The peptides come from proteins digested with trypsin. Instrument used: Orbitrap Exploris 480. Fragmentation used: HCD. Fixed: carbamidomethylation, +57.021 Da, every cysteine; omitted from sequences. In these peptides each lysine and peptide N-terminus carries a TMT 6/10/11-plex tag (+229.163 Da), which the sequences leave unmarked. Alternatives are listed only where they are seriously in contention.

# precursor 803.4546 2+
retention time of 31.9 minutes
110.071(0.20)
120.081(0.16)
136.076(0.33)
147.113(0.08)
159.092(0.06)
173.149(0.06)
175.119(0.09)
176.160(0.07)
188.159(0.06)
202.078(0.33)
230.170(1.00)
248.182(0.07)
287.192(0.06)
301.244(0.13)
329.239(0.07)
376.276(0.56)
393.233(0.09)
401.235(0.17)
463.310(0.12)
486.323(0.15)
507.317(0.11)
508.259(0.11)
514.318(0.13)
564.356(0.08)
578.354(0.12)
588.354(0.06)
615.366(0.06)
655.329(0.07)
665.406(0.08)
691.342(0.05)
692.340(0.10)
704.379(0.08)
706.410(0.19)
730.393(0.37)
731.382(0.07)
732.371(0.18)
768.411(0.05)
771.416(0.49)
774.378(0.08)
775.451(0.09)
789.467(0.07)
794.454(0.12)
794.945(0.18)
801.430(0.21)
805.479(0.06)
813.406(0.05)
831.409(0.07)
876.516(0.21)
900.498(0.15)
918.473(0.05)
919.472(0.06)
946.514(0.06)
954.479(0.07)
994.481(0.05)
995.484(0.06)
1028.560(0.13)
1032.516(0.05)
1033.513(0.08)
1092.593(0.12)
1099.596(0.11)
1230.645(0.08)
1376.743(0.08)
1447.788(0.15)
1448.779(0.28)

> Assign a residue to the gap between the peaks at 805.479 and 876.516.
Observed difference: 71.037. Matching residue: alanine (A). Residue mass: 71.037.

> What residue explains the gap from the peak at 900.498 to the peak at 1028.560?
The gap comes to 128.062. The residue that fits is glutamine (Q), residue mass 128.059.

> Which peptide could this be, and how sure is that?
GNITDAVQAMK
Probability: 0.99

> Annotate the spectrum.
230.170 is tag ion | 376.276 is y1 | 730.393 is b5 | 876.516 is y6 | 801.430 is b6 | 706.410 is y4 | 794.945 is precursor-NH3²⁺ | 401.235 is b2 | 900.498 is b7 | 486.323 is a3 | 1028.560 is b8 | 514.318 is b3 | 794.454 is precursor-H2O²⁺ | 1092.593 is y8 | 578.354 is y3 | 507.317 is y2 | 1099.596 is b9 | 1230.645 is b10 | 615.366 is b4 | 805.479 is y5 | 287.192 is b1